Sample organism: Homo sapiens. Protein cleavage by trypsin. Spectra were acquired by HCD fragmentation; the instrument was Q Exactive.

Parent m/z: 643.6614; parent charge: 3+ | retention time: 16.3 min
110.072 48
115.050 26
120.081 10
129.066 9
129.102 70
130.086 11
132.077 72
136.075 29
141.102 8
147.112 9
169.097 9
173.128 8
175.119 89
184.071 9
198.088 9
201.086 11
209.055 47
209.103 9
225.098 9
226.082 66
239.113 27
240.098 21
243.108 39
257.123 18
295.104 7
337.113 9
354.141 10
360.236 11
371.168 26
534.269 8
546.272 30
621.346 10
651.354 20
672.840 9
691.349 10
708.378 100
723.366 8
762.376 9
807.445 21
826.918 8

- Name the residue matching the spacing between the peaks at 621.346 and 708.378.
  The gap is 87.032, which matches serine (S), residue mass 87.032.

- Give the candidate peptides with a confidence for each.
  NQQITHANNTVSNFK[Carbamidomethyl]R (confidence 0.90)

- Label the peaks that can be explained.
  175.12 (y1), 360.24 (y2), 621.35 (y4), 708.38 (y5), 807.45 (y6), 672.84 (y11 2+), 723.37 (y12 2+), 243.11 (b2), 371.17 (b3), 691.35 (y5-NH3), 225.10 (b2-H2O), 226.08 (b2-NH3), 354.14 (b3-NH3), 209.10 (internal-HA), 239.11 (internal-TH), 257.12 (internal-QQ), 534.27 (internal-SNFK[Carbamidomethyl]), 110.07 (immonium H), 120.08 (immonium F)

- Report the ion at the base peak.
  At m/z 708.378 the ion is y5, which denotes the last 5 residues (SNFKR), charge 1+.

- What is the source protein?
  Heat shock protein 105 kDa (HSPH1, Q92598), residues 54 to 69.